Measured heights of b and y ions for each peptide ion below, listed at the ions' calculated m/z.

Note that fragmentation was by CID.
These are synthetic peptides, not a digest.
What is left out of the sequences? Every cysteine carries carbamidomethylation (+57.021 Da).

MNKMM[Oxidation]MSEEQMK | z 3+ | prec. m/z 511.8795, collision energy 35
- 147.113|1 y1
- 203.610|1 y3++
- 246.091|4 b2
- 253.117|2 b4++
- 268.131|1 y4++
- 278.153|1 y2
- 326.634|1 b5++
- 332.652|1 y5++
- 374.186|2 b3
- 376.168|3 y6++
- 392.155|6 b6++
- 406.212|3 y3
- 435.671|1 b7++
- 441.688|5 y7++
- 500.192|38 b8++
- 505.226|39 b4
- 515.206|1 y8++
- 535.254|11 y4
- 564.713|3 b9++
- 580.726|3 y9++
- 628.743|2 b10++
- 644.774|33 y10++
- 652.262|5 b5
- 664.297|5 y5
- 694.263|14 b11++
- 701.795|100 y11++
- 751.329|18 y6
- 783.302|2 b6
- 870.334|1 b7
- 882.370|1 y7
- 999.377|1 b8
- 1029.405|1 y8
- 1160.445|1 y9

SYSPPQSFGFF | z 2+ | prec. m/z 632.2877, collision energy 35
- 251.103|3 b2
- 313.155|3 y2
- 338.135|8 b3
- 370.176|5 y3
- 435.187|1 b4
- 517.245|5 y4
- 532.240|3 b5
- 604.277|100 y5
- 660.299|38 b6
- 732.335|1 y6
- 747.331|4 b7
- 829.388|4 y7
- 894.399|10 b8
- 926.441|16 y8
- 951.421|3 b9
- 1013.473|1 y9
- 1098.489|8 b10

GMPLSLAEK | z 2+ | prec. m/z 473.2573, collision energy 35
- 147.113|1 y1
- 189.069|3 b2
- 274.158|1 y5++
- 276.155|1 y2
- 286.122|1 b3
- 347.193|1 y3
- 379.226|100 y7++
- 399.206|1 b4
- 444.747|1 y8++
- 460.277|1 y4
- 486.238|1 b5
- 547.309|1 y5
- 599.322|1 b6
- 660.393|1 y6
- 670.359|1 b7
- 757.445|17 y7
- 799.402|1 b8
- 888.486|1 y8

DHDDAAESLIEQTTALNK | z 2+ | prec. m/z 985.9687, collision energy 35
- 368.120|10 b3
- 374.240|14 y3
- 445.277|15 y4
- 477.694|2 b9++
- 483.147|15 b4
- 509.282|3 y9++
- 534.236|4 b10++
- 546.325|18 y5
- 554.184|24 b5
- 609.340|5 y11++
- 625.221|37 b6
- 647.372|24 y6
- 662.786|3 b12++
- 709.380|2 y13++
- 713.310|4 b13++
- 754.264|62 b7
- 775.431|26 y7
- 799.352|11 b15++
- 802.412|5 y15++
- 841.296|32 b8
- 855.894|24 b16++
- 859.926|6 y16++
- 904.473|100 y8
- 912.916|10 b17++
- 928.455|46 y17++
- 954.380|98 b9
- 1017.557|70 y9
- 1067.464|77 b10
- 1130.642|34 y10
- 1196.507|29 b11
- 1217.674|80 y11
- 1324.565|21 b12
- 1346.716|51 y12
- 1417.753|38 y13
- 1425.613|14 b13
- 1488.790|20 y14
- 1526.661|6 b14
- 1597.698|17 b15
- 1603.817|17 y15
- 1710.782|22 b16
- 1718.844|21 y16
- 1824.825|3 b17

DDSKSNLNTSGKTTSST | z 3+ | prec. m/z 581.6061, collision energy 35
- 207.098|5 y2
- 231.061|9 b2
- 267.114|1 b5++
- 294.130|2 y3
- 318.093|2 b3
- 324.135|1 b6++
- 341.174|1 y7++
- 380.677|6 b7++
- 384.690|3 y8++
- 395.177|3 y4
- 437.699|11 b8++
- 446.188|3 b4
- 492.236|9 y10++
- 496.225|5 y5
- 531.739|29 b10++
- 533.220|7 b5
- 548.778|16 y11++
- 560.249|10 b11++
- 605.799|2 y12++
- 624.297|13 b12++
- 624.320|13 y6
- 647.263|10 b6
- 649.315|6 y13++
- 674.821|7 b13++
- 681.341|65 y7
- 713.363|5 y14++
- 725.344|23 b14++
- 756.879|22 y15++
- 760.347|43 b7
- 768.373|63 y8
- 768.860|63 b15++
- 812.376|100 b16++
- 869.421|17 y9
- 874.390|23 b8
- 975.438|3 b9
- 983.464|2 y10
- 1062.470|1 b10
- 1119.491|1 b11
- 1247.586|1 b12
- 1425.718|1 y14